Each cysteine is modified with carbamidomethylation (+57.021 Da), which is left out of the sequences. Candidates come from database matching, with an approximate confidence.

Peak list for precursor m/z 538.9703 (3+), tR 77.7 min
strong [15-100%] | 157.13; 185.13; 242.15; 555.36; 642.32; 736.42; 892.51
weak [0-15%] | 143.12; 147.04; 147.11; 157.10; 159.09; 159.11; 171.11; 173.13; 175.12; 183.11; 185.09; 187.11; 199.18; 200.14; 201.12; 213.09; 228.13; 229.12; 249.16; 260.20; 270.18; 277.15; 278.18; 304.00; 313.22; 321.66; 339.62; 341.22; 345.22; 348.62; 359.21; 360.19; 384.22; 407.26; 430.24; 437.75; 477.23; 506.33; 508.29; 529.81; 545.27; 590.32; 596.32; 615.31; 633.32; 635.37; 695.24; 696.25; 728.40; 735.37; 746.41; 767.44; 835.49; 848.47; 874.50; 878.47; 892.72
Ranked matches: {"GVPHSLSGLPDPLVAR": "90%"}
Precursor error: +0.1 ppm
Explained intensity: 12%
Bonds covered: 6 of 15
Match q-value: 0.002
Organism: Bos taurus
Observed mass: 1613.889 Da
Residues the ladder does not order: G1-V2, P3-G8, P10-D11, P12-L13, V14-A15
Peak identities: {"b2": 157.10, "y1": 175.12, "y5 2+": 278.18, "y3": 345.22, "y7 2+": 384.22, "y5": 555.36, "b8": 735.37, "y7": 767.44, "b9": 848.47}
Further peaks fit a co-eluting peptide: ALGVTEVFIK/2 at m/z 538.82, with y1 147.11, b2 185.13, b3 242.15, y2 260.20, b4 341.22, y3 407.26, y4 506.33, y5 635.37, y6 736.42, y7 835.49, y8 892.51

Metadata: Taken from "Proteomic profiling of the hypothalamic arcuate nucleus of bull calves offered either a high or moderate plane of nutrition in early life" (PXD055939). Source species: Bos taurus. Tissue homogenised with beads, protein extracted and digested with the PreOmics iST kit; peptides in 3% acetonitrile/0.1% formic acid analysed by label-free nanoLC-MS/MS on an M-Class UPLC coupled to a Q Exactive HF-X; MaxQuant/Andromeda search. Proteins were digested with trypsin. The method of fragmentation was HCD.